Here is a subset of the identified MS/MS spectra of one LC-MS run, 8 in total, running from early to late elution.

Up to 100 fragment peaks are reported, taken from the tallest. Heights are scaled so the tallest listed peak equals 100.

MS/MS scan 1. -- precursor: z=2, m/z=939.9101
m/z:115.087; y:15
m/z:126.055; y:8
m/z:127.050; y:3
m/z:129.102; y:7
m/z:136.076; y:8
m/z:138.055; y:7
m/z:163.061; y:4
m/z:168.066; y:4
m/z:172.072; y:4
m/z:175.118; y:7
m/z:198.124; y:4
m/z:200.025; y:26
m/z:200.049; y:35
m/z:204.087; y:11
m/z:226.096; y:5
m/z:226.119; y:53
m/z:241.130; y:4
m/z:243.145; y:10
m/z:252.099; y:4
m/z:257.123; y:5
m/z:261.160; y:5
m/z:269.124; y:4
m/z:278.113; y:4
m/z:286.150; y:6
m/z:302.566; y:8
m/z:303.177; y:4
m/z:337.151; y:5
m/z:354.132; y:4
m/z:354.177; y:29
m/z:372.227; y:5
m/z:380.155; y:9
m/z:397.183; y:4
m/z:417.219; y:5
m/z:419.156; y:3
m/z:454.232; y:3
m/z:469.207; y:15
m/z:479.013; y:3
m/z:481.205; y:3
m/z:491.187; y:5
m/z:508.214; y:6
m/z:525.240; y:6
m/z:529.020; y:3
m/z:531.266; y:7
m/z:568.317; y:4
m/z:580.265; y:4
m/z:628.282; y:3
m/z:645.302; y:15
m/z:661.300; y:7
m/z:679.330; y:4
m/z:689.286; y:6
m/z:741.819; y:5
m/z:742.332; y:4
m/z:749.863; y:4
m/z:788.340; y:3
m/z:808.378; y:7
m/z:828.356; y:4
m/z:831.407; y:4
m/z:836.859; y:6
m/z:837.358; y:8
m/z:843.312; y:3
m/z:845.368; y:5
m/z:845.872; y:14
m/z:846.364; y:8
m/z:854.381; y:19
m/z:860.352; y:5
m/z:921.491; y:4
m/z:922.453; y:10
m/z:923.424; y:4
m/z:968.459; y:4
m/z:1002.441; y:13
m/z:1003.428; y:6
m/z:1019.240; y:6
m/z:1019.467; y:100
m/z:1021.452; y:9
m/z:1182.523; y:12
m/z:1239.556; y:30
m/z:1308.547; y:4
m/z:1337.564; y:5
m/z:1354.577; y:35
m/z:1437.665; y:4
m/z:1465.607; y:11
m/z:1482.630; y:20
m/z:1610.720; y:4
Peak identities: y1 = 175.118, y2 = 303.177, y3 = 417.219, y4 = 531.266, y5 = 645.302, y6 = 808.378, y8 = 1019.467, y9 = 1182.523, y10 = 1239.556, y11 = 1354.577, y12 = 1482.630, y12++ = 741.819, y14++ = 854.381, b2 = 172.072, b3 = 269.124, b4 = 397.183, b5 = 525.240, b8 = 860.352, y2-NH3 = 286.150, y5-NH3 = 628.282, y8-NH3 = 1002.441, y11-NH3 = 1337.564, y12-NH3 = 1465.607, y14-NH3++ = 845.872, b3-NH3 = 252.099, b4-NH3 = 380.155, b5-NH3 = 508.214, a3 = 241.130, int(PQ-CO) = 198.124, int(PQ) = 226.119, int(QQ) = 257.123, int(NY) = 278.113, int(PQQ) = 354.177, int(PQQN(deam)) = 469.207, int(PQQN(deam)GY) = 689.286, imm. Y = 136.076
Sequence: GNPQQN(deam)GYPNYNNNQR
How sure: almost certain
Lower-ranked matches: none in contention
Mods: deamidation on N6 | Molecular formula: C77H111N27O29 | Bond coverage: 13 of 15 | Residues whose order the peaks leave open: G1-N2, P9-N10

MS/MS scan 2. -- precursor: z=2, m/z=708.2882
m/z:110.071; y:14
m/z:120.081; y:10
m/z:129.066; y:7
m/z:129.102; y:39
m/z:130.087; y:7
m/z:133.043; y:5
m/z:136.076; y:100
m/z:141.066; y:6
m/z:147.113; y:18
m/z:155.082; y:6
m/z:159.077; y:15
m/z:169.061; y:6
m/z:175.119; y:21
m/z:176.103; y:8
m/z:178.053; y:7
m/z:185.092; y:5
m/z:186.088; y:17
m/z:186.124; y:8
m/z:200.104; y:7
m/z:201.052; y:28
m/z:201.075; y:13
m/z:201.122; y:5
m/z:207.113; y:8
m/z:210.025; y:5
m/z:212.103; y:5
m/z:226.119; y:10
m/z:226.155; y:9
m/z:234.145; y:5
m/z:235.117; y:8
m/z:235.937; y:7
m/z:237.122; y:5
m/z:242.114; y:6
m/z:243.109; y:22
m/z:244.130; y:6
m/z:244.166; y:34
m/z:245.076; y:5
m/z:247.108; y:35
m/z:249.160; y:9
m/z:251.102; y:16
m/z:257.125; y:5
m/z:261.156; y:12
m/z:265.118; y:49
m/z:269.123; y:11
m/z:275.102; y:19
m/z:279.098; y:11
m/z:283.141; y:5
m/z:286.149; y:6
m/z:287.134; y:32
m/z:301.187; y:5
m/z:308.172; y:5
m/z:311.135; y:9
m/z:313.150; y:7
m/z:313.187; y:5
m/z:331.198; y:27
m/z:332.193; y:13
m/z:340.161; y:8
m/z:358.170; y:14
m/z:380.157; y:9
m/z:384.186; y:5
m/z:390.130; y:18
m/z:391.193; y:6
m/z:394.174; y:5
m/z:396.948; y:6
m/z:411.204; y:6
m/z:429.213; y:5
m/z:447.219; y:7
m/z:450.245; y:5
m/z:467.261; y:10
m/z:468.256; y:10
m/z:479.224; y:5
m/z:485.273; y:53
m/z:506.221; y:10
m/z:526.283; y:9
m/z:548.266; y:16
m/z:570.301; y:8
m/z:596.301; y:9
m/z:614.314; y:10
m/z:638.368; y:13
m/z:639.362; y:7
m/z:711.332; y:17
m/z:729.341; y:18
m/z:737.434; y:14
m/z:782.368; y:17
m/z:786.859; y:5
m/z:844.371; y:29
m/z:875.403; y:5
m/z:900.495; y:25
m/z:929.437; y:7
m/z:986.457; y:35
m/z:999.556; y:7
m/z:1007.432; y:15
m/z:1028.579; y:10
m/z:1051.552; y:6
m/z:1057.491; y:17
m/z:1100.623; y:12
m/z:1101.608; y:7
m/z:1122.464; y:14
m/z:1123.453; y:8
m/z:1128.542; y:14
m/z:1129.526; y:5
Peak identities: y1 = 147.113, y2 = 244.166, y3 = 331.198, y5 = 485.273, y6 = 614.314, y7 = 729.341, y8 = 844.371, y9 = 1007.432, y10 = 1122.464, y1-H2O = 129.102, y1-NH3 = 130.087, y2-H2O = 226.155, y3-H2O = 313.187, y5-H2O = 467.261, y6-H2O = 596.301, y7-H2O = 711.332, b2-H2O = 275.102, b3-H2O = 390.130, a2 = 265.118, int(PGS) = 242.114, imm. Y = 136.076
Sequence: EYDYDDEPGSPK via the M+1 peak
How sure: almost certain
Lower-ranked matches: none in contention
Mods: none | Molecular formula: C61H83N13O26 | Bond coverage: 9 of 11 | Residues whose order the peaks leave open: E1-Y2, P8-G9

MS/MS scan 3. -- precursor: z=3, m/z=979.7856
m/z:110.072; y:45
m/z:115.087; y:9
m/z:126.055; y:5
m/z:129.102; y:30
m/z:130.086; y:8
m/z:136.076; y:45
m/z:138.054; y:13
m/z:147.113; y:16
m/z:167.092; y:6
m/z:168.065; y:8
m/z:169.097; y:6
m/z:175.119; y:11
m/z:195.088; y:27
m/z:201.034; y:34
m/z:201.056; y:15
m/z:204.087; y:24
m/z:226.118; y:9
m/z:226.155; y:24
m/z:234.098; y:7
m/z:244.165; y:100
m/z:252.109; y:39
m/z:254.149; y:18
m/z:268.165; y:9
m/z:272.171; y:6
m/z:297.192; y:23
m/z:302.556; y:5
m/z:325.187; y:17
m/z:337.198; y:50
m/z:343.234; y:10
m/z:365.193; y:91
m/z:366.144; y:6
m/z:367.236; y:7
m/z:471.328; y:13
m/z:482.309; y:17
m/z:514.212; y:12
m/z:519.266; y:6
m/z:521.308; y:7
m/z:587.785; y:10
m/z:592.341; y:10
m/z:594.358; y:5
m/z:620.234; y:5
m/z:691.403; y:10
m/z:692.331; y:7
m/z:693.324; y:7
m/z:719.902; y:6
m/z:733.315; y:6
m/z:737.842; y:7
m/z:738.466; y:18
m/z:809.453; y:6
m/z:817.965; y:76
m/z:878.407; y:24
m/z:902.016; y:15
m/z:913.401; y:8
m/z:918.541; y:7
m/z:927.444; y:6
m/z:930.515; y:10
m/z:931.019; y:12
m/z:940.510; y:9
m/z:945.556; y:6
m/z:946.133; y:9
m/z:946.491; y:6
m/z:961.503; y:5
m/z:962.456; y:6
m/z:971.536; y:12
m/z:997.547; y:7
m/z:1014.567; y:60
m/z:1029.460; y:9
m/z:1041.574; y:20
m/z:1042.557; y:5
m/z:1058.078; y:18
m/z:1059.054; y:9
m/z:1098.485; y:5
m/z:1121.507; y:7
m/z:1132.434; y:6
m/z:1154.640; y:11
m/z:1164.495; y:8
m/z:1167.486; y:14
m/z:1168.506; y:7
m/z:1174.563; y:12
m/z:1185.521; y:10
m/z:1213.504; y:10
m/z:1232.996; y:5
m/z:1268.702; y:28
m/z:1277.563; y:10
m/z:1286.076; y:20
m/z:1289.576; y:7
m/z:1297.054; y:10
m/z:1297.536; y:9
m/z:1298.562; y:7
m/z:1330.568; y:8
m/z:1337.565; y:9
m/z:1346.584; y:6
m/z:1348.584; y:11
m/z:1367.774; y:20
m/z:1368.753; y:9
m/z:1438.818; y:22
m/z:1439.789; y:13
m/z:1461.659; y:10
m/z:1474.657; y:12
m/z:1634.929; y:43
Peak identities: y1 = 147.113, y2 = 244.165, y3 = 343.234, y4 = 471.328, y10 = 1174.563, y10++ = 587.785, y11 = 1289.576, y13 = 1474.657, y13++ = 737.842, y18++ = 1029.460, y23++ = 1286.076, b2 = 195.088, b3 = 252.109, b4 = 365.193, b7 = 692.331, b9 = 878.407, b11 = 1098.485, b12 = 1185.521, b13 = 1348.584, b14 = 1461.659, b23++ = 1232.996, b24++ = 1297.054, b25++ = 1346.584, y1-H2O = 129.102, y1-NH3 = 130.086, y2-H2O = 226.155, y23-NH3++ = 1277.563, b3-H2O = 234.098, b12-H2O = 1167.486, b13-H2O = 1330.568, b25-H2O++ = 1337.565, a2 = 167.092, a4 = 337.198, int(GIP) = 268.165, int(GGIP) = 325.187, int(PTEAD) = 514.212, imm. H = 110.072, imm. Y = 136.076
Sequence: HGGIPTEADYGSYLGQDGYC(cam)HADKVPK via the M+2 peak
How sure: almost certain
Lower-ranked matches: none in contention
Mods: carbamidomethylation on C20 | Molecular formula: C128H187N35O43S | Bond coverage: 15 of 26 | Residues whose order the peaks leave open: H1-G2, P5-E7, A8-D9, Y10-G11, G15-Q16, G18-D23

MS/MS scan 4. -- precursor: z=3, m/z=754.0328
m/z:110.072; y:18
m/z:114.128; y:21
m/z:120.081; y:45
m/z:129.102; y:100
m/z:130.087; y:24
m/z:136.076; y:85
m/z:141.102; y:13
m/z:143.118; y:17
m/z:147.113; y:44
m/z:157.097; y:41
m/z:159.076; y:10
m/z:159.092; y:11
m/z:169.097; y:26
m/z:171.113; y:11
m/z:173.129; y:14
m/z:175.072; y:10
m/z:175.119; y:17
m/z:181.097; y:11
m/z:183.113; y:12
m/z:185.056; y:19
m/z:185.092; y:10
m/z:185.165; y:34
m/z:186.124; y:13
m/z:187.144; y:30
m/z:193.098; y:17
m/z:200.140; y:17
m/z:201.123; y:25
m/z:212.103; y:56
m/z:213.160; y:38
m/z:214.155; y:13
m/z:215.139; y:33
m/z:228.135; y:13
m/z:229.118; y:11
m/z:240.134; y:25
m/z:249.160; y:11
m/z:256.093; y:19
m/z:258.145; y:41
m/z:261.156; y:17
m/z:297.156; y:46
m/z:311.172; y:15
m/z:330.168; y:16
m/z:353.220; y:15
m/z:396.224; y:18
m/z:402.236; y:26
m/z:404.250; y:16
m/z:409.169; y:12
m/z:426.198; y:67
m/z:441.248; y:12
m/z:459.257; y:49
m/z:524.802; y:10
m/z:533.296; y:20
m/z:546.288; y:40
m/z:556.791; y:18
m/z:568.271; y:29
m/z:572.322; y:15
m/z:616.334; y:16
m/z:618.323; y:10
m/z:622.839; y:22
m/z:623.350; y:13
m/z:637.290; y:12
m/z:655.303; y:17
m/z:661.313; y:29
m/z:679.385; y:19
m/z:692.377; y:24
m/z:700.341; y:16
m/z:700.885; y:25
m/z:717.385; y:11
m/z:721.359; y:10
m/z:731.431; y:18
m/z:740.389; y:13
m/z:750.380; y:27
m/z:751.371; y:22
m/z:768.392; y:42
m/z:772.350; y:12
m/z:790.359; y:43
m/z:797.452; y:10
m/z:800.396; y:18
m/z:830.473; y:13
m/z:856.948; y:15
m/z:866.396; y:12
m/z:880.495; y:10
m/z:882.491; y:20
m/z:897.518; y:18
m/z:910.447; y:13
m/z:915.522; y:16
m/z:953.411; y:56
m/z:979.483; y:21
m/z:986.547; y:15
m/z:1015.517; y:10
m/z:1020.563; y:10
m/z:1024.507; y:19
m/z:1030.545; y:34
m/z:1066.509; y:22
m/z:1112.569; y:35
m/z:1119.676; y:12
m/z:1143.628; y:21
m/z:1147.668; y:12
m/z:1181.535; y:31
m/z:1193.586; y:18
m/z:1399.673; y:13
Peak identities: y1 = 147.113, y2 = 261.156, y4 = 459.257, y5 = 546.288, y6 = 661.313, y7 = 790.359, y8 = 953.411, y9 = 1066.509, y10 = 1181.535, b2 = 169.097, b3 = 297.156, b4 = 396.224, b6 = 568.271, b7 = 655.303, b8 = 768.392, b10 = 979.483, b12 = 1193.586, y1-H2O = 129.102, y1-NH3 = 130.087, y4-H2O = 441.248, y7-H2O = 772.350, b7-H2O = 637.290, b8-H2O = 750.380, b8-NH3 = 751.371, a2 = 141.102, a8 = 740.389, int(PNV) = 311.172, int(PNVD) = 426.198, imm. Y = 136.076
Sequence: PAQVGDSLPNVDLYEDSPTNK via the M+1 peak
How sure: almost certain
Lower-ranked matches: none in contention
Mods: none | Molecular formula: C97H151N25O37 | Bond coverage: 16 of 20 | Residues whose order the peaks leave open: P1-A2, G5-D6, P9-N10, P18-T19

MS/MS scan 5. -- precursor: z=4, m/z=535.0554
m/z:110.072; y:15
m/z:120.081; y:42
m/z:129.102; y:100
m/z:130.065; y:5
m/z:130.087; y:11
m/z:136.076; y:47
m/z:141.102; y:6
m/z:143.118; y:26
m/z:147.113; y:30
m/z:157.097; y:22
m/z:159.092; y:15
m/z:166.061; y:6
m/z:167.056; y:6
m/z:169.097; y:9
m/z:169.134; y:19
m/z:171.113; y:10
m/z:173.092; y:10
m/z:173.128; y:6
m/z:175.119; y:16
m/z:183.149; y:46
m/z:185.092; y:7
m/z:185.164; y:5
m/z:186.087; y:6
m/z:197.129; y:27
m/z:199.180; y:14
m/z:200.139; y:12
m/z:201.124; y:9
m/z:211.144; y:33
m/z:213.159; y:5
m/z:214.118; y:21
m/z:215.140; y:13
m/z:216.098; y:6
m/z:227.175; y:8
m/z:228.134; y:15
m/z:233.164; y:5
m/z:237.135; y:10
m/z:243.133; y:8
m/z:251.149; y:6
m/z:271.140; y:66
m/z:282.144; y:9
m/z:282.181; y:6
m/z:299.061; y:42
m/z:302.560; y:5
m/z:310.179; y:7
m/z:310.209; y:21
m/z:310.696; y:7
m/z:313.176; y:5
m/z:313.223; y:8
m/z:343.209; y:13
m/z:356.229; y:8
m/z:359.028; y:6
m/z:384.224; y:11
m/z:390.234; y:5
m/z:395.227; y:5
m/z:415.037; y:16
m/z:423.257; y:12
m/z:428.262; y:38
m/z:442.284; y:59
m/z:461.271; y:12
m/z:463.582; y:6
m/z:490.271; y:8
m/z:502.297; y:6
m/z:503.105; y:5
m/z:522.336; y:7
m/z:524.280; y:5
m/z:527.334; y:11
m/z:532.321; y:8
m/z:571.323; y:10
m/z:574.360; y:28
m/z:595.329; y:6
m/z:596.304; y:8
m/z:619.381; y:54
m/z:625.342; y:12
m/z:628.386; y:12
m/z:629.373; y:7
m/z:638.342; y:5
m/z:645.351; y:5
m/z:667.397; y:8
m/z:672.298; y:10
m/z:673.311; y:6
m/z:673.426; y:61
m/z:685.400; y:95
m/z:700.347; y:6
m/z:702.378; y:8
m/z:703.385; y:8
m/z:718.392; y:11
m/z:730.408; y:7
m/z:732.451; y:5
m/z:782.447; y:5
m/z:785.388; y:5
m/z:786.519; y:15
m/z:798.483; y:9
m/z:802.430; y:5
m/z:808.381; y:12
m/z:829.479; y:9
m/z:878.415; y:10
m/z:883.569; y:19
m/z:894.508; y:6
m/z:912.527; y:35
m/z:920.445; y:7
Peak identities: y1 = 147.113, y2 = 310.179, y3 = 423.257, y4 = 522.336, y5 = 619.381, y12++ = 703.385, b4 = 490.271, b11++ = 638.342, y1-H2O = 129.102, y1-NH3 = 130.087, b2-NH3 = 211.144, imm. F = 120.081, imm. Y = 136.076
Sequence: KVFDKIEITNSEIPVLYK via the M+1 peak
How sure: highly likely
Lower-ranked matches: none in contention
Mods: none | Molecular formula: C100H162N22O29 | Bond coverage: 8 of 17 | Residues whose order the peaks leave open: K1-D4, K5-I6, E7-S11, E12-I13

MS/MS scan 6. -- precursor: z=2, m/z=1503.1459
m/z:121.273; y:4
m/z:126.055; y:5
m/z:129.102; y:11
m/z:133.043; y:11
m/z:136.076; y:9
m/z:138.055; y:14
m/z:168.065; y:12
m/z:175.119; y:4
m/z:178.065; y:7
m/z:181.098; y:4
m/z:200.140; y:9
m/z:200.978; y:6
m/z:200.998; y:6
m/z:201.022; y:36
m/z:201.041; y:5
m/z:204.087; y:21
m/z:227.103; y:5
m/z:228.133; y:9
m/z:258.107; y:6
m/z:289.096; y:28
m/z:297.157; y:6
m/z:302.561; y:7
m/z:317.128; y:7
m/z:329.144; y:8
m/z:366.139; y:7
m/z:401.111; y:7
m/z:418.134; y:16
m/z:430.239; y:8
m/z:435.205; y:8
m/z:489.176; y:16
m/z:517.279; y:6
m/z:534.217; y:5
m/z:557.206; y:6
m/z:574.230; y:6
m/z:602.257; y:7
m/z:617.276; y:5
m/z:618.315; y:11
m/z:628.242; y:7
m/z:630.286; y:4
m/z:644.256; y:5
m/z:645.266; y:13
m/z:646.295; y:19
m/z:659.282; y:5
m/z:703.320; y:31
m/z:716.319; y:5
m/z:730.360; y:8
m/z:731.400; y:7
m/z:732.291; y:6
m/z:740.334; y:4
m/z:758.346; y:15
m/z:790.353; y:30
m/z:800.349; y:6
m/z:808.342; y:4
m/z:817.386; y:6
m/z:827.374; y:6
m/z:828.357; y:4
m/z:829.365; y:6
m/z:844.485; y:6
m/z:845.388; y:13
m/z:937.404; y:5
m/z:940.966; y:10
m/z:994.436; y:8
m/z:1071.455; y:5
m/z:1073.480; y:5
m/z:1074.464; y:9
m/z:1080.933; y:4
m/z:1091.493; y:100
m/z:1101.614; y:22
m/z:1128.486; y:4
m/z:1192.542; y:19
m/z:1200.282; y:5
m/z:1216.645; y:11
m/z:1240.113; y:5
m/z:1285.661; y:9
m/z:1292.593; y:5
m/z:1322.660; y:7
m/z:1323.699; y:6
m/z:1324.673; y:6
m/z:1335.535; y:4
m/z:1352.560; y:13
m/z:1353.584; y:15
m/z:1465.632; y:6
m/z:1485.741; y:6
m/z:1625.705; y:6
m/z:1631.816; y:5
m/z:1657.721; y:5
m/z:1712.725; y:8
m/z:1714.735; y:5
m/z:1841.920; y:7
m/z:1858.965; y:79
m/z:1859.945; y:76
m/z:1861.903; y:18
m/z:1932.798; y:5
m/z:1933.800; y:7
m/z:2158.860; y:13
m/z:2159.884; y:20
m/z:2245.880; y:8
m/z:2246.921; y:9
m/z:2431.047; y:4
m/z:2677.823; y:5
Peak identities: y3 = 435.205, y5 = 646.295, y6 = 703.320, y7 = 790.353, y8 = 937.404, y9 = 994.436, y10 = 1091.493, y11 = 1192.542, y12 = 1352.560, y13 = 1465.632, y14 = 1625.705, y15 = 1712.725, y17 = 1932.798, y19 = 2158.860, b3 = 317.128, b5 = 574.230, b6 = 645.266, b7 = 758.346, b8 = 845.388, b11 = 1128.486, y10-H2O = 1073.480, y10-NH3 = 1074.464, y12-NH3 = 1335.535, y19-NH3++ = 1071.455, b5-NH3 = 557.206, b6-NH3 = 628.242, b7-H2O = 740.334, b8-H2O = 827.374, b8-NH3 = 828.357, a2 = 129.102, a7 = 730.360, a8 = 817.386, int(QEA) = 329.144, int(C(cam)QEA) = 489.176, int(PEGYS) = 534.217, imm. C(cam) = 133.043, imm. Y = 136.076, b8-NH3 M+1 = 829.365, y17 M+1 = 1933.800
Sequence: GVC(cam)QEALSPEGYSC(cam)IC(cam)TPGFSGPNC(cam)QK via the M+2 peak
How sure: almost certain
Lower-ranked matches: none in contention
Mods: carbamidomethylation on C3, carbamidomethylation on C14, carbamidomethylation on C16 and carbamidomethylation on C25 | Molecular formula: C124H191N35O44S4 | Bond coverage: 19 of 26 | Residues whose order the peaks leave open: G1-C3, Q4-E5, P9-E10, P23-N24, C25-K27

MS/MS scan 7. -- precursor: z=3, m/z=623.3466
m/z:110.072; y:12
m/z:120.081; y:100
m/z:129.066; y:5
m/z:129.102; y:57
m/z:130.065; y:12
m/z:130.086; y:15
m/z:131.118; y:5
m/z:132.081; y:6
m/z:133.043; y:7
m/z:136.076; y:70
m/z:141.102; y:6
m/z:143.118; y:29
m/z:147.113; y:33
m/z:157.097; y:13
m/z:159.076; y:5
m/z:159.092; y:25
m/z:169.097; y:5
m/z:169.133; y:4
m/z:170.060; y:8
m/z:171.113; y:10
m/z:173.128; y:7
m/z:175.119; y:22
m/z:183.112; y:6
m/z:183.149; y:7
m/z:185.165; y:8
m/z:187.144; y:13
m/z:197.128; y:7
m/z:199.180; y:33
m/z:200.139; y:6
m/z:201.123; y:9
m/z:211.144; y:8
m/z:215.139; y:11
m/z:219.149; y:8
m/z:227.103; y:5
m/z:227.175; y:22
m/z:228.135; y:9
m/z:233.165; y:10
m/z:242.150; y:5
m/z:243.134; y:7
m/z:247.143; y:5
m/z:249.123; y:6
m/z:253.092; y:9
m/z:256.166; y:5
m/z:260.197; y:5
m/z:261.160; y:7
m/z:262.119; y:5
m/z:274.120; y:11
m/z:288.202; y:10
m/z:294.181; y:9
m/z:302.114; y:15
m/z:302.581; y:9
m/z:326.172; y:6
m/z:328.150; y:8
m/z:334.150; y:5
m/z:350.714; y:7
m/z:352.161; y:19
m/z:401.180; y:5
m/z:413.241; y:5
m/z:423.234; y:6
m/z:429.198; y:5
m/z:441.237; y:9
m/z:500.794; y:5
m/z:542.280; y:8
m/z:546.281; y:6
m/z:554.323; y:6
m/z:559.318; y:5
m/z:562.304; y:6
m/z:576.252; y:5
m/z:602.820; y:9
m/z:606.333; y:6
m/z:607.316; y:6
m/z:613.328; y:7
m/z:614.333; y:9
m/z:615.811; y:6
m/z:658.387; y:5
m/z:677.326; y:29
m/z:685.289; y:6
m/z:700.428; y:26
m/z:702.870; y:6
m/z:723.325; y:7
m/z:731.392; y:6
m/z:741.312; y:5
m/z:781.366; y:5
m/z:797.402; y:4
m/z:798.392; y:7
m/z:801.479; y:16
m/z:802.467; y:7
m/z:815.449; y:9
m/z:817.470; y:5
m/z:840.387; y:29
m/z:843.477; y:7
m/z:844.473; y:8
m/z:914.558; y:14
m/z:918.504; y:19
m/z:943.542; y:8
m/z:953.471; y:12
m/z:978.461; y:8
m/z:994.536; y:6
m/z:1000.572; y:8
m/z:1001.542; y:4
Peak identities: y1 = 147.113, y2 = 260.197, y3++ = 187.144, y6 = 700.428, y6++ = 350.714, y7 = 801.479, y8 = 914.558, b2 = 253.092, b3 = 352.161, b5 = 562.304, b6 = 677.326, b7 = 840.387, b8 = 953.471, y1-H2O = 129.102, y1-NH3 = 130.086, b3-H2O = 334.150, int(PLD) = 326.172, int(PTE) = 328.150, int(LTPT) = 413.241, int(TPTE) = 429.198, int(PTEI) = 441.237, int(PTEII) = 554.323, imm. H = 110.072, imm. Y = 136.076
Sequence: HDVPLDYILTPTEIIK via the M+1 peak
How sure: almost certain
Lower-ranked matches: none in contention
Mods: none | Molecular formula: C87H139N19O26 | Bond coverage: 11 of 15 | Residues whose order the peaks leave open: H1-D2, P4-L5, P11-E13

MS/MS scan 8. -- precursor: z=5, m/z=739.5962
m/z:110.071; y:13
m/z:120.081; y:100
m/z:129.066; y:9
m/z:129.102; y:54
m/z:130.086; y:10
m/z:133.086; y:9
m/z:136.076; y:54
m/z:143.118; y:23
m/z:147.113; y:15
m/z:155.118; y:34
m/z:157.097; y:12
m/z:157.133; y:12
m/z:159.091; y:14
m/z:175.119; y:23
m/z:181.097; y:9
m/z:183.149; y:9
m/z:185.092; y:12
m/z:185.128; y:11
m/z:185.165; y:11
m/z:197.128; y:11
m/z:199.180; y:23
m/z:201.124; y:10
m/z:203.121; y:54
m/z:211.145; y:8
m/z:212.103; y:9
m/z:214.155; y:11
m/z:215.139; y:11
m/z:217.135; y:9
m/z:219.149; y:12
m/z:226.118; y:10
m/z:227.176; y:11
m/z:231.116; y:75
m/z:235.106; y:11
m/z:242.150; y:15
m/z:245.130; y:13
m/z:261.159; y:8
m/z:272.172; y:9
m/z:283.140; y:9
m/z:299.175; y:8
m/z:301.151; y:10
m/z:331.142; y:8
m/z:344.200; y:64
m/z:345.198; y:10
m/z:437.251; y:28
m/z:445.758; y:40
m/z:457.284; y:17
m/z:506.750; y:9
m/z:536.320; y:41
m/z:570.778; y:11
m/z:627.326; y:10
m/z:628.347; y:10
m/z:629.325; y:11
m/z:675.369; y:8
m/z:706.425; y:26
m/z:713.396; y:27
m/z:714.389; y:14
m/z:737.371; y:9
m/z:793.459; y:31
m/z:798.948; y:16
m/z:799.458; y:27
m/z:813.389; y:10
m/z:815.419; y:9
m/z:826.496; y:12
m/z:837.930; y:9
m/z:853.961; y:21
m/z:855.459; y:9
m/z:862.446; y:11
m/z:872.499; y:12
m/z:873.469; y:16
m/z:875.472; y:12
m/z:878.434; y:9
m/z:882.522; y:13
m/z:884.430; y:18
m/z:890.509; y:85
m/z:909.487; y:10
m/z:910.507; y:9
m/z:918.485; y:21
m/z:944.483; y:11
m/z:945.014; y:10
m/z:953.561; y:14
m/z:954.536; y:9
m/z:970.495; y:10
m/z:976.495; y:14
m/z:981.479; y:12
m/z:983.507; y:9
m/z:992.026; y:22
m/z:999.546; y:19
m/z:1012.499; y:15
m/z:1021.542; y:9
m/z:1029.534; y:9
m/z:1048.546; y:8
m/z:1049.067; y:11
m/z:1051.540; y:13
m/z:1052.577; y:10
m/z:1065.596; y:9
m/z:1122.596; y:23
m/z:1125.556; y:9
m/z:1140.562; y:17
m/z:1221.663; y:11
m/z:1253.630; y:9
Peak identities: y1 = 175.119, y3 = 437.251, y4 = 536.320, y6 = 706.425, y7 = 793.459, y8 = 890.509, y8++ = 445.758, y9 = 1021.542, y10 = 1122.596, y11 = 1221.663, y17++ = 918.485, y18++ = 992.026, b2 = 231.116, b3 = 344.200, b4 = 457.284, b15++ = 855.459, y6-NH3++ = 345.198, y8-H2O = 872.499, y17-H2O++ = 909.487, y18-NH3++ = 983.507, a2 = 203.121, int(PS-CO) = 157.097, int(LP-CO) = 183.149, int(PS) = 185.092, int(IL-CO) = 199.180, int(TV) = 201.124, int(LP) = 211.145, int(QL-CO) = 214.155, int(MI-CO) = 217.135, int(IL) = 227.176, int(FS) = 235.106, int(QL) = 242.150, int(MI) = 245.130, int(LF) = 261.159, imm. F = 120.081, imm. Y = 136.076
Sequence: VMILPTVKEEEAQQLFSGQVDKVTMPSGIVYVR via the M+2 peak
How sure: highly likely
Lower-ranked matches: none in contention
Mods: none | Molecular formula: C165H271N41O50S2 | Bond coverage: 14 of 32 | Residues whose order the peaks leave open: V1-M2, P5-L15, S17-K22, G28-I29, Y31-V32

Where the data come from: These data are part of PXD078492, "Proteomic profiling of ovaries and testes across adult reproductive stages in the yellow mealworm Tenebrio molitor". This one is from Tenebrio molitor. The sample: material: ovary; time: 1 days post-eclosion. The digesting enzyme was trypsin. How were the spectra acquired? On Q Exactive HF, using HCD.